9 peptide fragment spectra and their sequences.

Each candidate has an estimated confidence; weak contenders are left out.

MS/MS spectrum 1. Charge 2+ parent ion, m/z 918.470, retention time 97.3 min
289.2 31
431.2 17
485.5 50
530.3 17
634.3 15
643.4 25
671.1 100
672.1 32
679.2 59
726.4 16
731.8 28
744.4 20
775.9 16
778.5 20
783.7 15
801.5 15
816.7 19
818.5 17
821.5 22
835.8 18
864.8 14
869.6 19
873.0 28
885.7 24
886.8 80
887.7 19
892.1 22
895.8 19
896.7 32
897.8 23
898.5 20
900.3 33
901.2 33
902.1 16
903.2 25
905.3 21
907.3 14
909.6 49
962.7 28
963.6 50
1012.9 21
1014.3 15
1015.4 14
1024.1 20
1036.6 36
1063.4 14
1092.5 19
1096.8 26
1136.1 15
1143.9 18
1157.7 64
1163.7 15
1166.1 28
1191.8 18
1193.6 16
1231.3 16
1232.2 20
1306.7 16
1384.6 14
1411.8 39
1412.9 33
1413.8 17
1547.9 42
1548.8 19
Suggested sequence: [TMT6plex]-SNVLTGLQDSSTDNR (prob. 0.99)
Labelled peaks: y2 or a1 = 289.2 | b2 = 431.2 | b3 = 530.3 | b4 = 643.4 | y6 = 679.2 | b5-H2O = 726.4 | b5 = 744.4 | b6 = 801.5 | y8-NH3 = 905.3 | p-H2O 2+ = 909.6 | y10 = 1092.5 | b9 = 1157.7 | y11 = 1193.6 | y12 = 1306.7 | b13 = 1547.9 | b13 13C = 1548.8

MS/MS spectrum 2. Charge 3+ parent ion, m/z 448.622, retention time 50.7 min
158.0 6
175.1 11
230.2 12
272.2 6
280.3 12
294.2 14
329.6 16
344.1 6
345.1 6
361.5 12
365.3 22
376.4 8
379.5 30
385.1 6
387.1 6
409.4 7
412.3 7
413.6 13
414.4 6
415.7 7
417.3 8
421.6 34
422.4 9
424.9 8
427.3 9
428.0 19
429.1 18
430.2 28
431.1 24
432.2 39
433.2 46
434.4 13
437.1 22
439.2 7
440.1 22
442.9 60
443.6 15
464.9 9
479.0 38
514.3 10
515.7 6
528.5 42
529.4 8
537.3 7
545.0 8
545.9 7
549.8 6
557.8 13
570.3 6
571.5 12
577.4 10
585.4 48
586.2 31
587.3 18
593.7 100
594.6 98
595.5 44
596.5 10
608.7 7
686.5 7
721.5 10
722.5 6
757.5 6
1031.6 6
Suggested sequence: [TMT6plex]-K[TMT6plex]AVQAVNR (prob. 0.99)
Labelled peaks: y1-NH3 = 158.0 | y1 = 175.1 | y4 2+ = 230.2 | y2-NH3 = 272.2 | y5 2+ or b1 2+ = 294.2 | b2 2+ = 329.6 | y7 2+ or b3 2+ = 379.5 | b4-H2O 2+ = 434.4 | p-H2O 3+ = 442.9 | b5 2+ = 479.0 | b6 2+ = 528.5 | y5-NH3 = 570.3 | b7 2+ = 585.4 | y6 = 686.5

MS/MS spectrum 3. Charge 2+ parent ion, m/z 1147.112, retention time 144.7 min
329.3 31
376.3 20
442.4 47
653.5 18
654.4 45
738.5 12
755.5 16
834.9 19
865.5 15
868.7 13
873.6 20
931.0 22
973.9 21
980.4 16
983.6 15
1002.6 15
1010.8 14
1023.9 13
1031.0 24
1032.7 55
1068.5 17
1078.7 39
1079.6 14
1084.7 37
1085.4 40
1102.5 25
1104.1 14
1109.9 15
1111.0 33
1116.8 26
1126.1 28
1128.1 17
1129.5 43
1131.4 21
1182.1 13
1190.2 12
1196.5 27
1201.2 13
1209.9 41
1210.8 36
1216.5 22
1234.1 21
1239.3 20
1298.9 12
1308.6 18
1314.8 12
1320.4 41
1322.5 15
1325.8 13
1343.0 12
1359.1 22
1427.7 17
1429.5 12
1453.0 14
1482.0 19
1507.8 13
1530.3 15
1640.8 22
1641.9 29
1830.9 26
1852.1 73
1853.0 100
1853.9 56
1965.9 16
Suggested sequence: [TMT6plex]-VIPDTLTDMVNQMTEK[TMT6plex] (prob. 0.99)
Labelled peaks: b1 = 329.3 | y1 = 376.3 | b2 = 442.4 | b4 = 654.4 | b5 = 755.5 | y5 = 865.5 | b6 = 868.7 | y7 = 1078.7 | y7 13C = 1079.6 | b8 = 1084.7 | y8 = 1209.9 | y8 13C = 1210.8 | b10 = 1314.8 | y14 = 1852.1 | y14 13C = 1853.0

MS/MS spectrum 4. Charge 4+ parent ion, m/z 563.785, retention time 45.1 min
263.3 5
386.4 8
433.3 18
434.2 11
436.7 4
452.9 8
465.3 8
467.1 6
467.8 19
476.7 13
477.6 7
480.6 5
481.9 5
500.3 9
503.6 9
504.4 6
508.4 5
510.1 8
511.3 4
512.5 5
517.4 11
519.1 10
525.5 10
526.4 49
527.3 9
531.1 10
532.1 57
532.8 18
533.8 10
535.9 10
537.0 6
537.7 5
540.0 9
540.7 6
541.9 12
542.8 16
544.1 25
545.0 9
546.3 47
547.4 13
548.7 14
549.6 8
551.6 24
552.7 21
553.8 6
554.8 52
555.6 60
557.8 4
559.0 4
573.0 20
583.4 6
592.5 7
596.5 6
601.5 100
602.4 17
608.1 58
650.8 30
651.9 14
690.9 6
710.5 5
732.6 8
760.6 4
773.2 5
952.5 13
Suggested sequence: [TMT6plex]-SSSSTGSEVGGQSTGSNHK[TMT6plex] (prob. 0.99)
Labelled peaks: b9-H2O 2+ = 517.4 | y14 3+ = 525.5 | b9 2+ = 526.4 | b10 2+ = 554.8 | y9 2+ = 573.0 | b11 2+ = 583.4 | y10 2+ = 601.5 | y11 2+ = 650.8 | b13 2+ = 690.9 | b8 = 952.5

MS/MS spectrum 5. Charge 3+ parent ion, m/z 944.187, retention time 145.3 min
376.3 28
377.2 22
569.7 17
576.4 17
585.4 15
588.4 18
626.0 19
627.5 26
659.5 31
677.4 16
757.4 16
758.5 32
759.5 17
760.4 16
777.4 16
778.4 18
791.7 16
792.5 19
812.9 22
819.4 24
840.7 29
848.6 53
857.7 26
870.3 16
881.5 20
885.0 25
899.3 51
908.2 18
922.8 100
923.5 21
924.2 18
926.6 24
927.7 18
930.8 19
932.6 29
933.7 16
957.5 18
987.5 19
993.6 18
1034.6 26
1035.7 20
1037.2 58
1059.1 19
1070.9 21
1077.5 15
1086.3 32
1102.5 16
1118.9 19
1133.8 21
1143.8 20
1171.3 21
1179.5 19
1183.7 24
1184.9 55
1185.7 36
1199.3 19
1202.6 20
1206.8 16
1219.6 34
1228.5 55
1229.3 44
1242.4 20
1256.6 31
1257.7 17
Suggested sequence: [TMT6plex]-IEELENLLQQGGSGVIETDLSK[TMT6plex] (prob. 0.90)
Labelled peaks: y1 = 376.3 | y3 = 576.4 | b12 2+ = 777.4 | y5 = 792.5 | b14-H2O 2+ = 840.7 | y15 2+ = 881.5 | b15 2+ = 899.3 | b6 = 957.5 | y7 = 1034.6 | y7 13C = 1035.7 | y18 2+ = 1059.1 | y8 = 1133.8 | b8 = 1183.7 | b20 2+ = 1184.9 | b21 2+ = 1228.5

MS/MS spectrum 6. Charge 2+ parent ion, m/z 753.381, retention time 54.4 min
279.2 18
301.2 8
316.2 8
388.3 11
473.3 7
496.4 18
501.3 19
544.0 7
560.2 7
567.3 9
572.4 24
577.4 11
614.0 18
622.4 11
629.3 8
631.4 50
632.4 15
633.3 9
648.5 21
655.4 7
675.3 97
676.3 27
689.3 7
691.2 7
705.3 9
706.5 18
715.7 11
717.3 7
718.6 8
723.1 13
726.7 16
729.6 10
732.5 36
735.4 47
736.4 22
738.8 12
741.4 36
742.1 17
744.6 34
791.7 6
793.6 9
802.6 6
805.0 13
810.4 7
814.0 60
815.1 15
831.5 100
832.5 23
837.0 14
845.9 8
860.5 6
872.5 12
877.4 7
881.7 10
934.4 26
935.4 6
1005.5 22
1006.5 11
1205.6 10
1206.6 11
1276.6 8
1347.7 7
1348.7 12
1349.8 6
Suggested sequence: [TMT6plex]-ASLAGSDGGGGGGSAR (prob. 0.90)
Labelled peaks: b1 = 301.2 | y3-NH3 = 316.2 | b2 = 388.3 | a3 = 473.3 | b3 = 501.3 | b4 = 572.4 | b5 = 629.3 | y9 = 675.3 | y9 13C = 676.3 | p-H2O 2+ = 744.6 | b7 = 831.5 | b7 13C = 832.5 | y11 = 877.4 | y12 = 934.4 | y12 13C = 935.4 | y13 = 1005.5 | y13 13C = 1006.5 | y15 = 1205.6

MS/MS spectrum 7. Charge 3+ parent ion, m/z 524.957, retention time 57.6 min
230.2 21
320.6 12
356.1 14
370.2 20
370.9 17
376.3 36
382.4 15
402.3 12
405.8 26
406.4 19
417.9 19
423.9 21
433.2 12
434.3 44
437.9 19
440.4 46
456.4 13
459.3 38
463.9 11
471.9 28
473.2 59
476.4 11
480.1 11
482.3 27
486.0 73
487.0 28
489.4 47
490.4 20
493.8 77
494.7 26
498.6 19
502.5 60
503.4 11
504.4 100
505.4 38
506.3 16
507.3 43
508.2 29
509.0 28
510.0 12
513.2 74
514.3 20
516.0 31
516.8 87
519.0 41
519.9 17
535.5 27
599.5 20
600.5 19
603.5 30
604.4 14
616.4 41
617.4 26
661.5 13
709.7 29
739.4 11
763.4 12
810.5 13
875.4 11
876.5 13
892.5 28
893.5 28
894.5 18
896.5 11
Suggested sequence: [TMT6plex]-SHEGVAC[Carbamidomethyl]VQK[TMT6plex] (prob. 0.99)
Labelled peaks: b5 2+ = 370.2 | y1 = 376.3 | b6 2+ = 405.8 | y5 2+ = 417.9 | b7 2+ = 486.0 | y2 = 504.4 | y2 13C = 505.4 | p-H2O 3+ = 519.0 | b8 2+ = 535.5 | b9 2+ = 599.5 | y3 = 603.5 | y3 13C = 604.4 | b5 = 739.4 | y4 = 763.4 | b6 = 810.5

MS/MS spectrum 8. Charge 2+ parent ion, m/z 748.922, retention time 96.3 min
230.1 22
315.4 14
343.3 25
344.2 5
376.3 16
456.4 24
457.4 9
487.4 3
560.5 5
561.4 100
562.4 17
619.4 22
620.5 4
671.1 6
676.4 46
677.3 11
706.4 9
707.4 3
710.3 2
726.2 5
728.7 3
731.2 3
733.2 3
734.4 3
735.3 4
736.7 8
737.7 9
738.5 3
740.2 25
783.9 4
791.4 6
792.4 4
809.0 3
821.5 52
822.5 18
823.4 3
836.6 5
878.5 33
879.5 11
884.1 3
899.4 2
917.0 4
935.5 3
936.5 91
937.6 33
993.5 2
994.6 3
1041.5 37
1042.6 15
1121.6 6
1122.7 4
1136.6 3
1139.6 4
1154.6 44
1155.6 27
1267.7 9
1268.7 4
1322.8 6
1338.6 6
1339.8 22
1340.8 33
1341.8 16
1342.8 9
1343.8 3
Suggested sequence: [TMT6plex]-ILYSDDGQK[TMT6plex] (prob. 0.99)
Labelled peaks: a1 = 315.4 | b1 = 343.3 | y1 = 376.3 | b2 = 456.4 | b2 13C = 457.4 | y2-NH3 = 487.4 | y3 = 561.4 | y3 13C = 562.4 | b3 = 619.4 | b3 13C = 620.5 | y4 = 676.4 | y4 13C = 677.3 | b4 = 706.4 | b4 13C = 707.4 | p-H2O 2+ = 740.2 | y5 = 791.4 | y5 13C = 792.4 | b5 = 821.5 | b5 13C = 822.5 | y6 = 878.5 | y6 13C = 879.5 | b6 = 936.5 | b6 13C = 937.6 | b7 = 993.5 | y7 = 1041.5 | y7 13C = 1042.6 | b8 = 1121.6 | b8 13C = 1122.7 | y8-H2O = 1136.6 | y8 = 1154.6 | y8 13C = 1155.6

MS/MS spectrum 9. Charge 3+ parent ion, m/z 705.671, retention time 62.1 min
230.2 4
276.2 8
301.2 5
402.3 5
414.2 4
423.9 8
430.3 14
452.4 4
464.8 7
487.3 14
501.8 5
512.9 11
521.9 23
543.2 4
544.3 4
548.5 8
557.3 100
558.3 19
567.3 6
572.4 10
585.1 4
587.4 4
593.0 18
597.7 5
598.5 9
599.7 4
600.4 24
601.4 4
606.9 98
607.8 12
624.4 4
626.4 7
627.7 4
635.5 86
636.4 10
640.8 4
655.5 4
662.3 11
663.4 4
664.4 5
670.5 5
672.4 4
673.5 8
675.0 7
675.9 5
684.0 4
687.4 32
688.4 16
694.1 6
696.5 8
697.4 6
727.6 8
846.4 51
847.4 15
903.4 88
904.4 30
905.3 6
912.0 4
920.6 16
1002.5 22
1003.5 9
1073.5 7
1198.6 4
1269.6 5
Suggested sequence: [TMT6plex]-AEHMETNAVGPSPSSDTR (prob. 0.99)
Labelled peaks: y2 = 276.2 | b1 = 301.2 | a2 = 402.3 | b5 2+ = 414.2 | y8 2+ = 423.9 | b2 = 430.3 | y9 2+ = 452.4 | b6 2+ = 464.8 | y10 2+ = 501.8 | b7-H2O 2+ = 512.9 | b7 2+ = 521.9 | b8 2+ = 557.3 | b3 = 567.3 | b9 2+ = 606.9 | b10 2+ = 635.5 | y6 = 662.3 | y6 13C = 663.4 | b11 2+ = 684.0 | b12 2+ = 727.6 | y8 = 846.4 | y8 13C = 847.4 | y9 = 903.4 | y9 13C = 904.4 | b16 2+ = 920.6 | y10 = 1002.5 | y10 13C = 1003.5 | y11 = 1073.5 | b10 = 1269.6

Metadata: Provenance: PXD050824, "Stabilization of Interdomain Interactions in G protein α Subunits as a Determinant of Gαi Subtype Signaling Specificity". Sample organism: Homo sapiens. On-bead tryptic digestion of proximity-labeled proteins, TMT 11-plex labeling, high-pH reversed-phase fractionation into eight fractions; nanoLC C18 50 cm, Orbitrap Fusion with multinotch SPS-MS3 quantitation. The peptides come from proteins digested with trypsin. MS2 spectra: CID, acquired on Orbitrap Fusion. Fragment m/z values are accurate only to about 0.5.